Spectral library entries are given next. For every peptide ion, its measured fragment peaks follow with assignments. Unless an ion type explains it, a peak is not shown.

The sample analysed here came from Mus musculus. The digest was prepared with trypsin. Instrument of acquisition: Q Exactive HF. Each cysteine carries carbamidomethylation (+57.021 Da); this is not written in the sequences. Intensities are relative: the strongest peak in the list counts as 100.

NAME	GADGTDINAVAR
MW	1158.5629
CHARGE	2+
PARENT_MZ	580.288
m/z	intensity	Annotation
101.071	59	a2
129.066	44	b2
175.119	46	y1
186.089	8	internal-NA
216.099	7	a3
244.093	15	b3
246.155	27	y2
345.225	13	y3
416.263	17	y4
530.305	100	y5
643.391	88	y6
758.413	92	y7
916.494	19	y9
ID confidence: 0.99